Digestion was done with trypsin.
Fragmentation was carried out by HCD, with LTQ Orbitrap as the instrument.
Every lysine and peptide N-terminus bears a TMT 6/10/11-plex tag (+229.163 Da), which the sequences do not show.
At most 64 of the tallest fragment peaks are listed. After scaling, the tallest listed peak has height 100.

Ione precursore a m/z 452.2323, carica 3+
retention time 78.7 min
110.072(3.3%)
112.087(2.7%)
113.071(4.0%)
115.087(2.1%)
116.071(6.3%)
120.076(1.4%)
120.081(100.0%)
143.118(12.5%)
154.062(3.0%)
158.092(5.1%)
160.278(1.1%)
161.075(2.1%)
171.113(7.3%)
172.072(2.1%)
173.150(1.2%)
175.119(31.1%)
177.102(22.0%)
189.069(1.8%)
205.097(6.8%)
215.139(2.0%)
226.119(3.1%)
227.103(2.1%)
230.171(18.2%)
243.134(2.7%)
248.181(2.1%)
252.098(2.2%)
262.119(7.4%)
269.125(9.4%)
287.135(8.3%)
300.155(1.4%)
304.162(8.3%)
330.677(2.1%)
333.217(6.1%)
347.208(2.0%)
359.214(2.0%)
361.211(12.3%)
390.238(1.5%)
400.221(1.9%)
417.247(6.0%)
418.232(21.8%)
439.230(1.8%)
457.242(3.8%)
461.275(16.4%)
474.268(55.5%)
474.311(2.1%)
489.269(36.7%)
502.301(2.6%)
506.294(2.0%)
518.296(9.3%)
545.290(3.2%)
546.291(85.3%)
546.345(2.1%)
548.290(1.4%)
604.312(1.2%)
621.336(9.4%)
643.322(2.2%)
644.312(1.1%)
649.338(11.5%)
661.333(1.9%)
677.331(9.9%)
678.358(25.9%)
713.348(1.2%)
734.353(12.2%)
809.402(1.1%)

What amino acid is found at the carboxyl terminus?
Residue: arginine (R).

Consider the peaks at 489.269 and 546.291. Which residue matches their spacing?
Subtraction gives 57.022, which matches the residue mass of glycine (G) (57.021).

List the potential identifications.
MGAGMGFGLER
Posterior probability: 0.99
Alternative assignments: none found

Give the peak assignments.
112.087: immonium R-NH3
120.081: immonium F
143.118: int. GL-CO
158.092: y1-NH3
161.075: int. GM-CO
171.113: int. GL
175.119: y1
177.102: int. GF-CO
189.069: int. GM
205.097: int. GF
215.139: int. LE-CO
230.171: whole tag
243.134: int. LE
262.119: int. GFG
287.135: y2-NH3
300.155: int. GLE
304.162: y2
330.677: y6-H2O++
333.217: a1
361.211: b1
390.238: a2
400.221: b2-H2O
417.247: y3
418.232: b2
457.242: y4-NH3
461.275: a3
474.268: y4
489.269: b3
518.296: a4
546.291: b4
604.312: y5-NH3
621.336: y5
649.338: a5
661.333: y6-NH3
677.331: b5
678.358: y6
734.353: b6
809.402: y7

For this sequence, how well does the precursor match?
Since the calculated m/z is 452.2318, the error works out to +1.1 ppm.

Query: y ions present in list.
y1, y2, y3, y4, y5, y6 and y7.

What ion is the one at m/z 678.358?
The signal at m/z 678.358 corresponds to y6, namely the last 6 residues (GFGLER), charge 1+.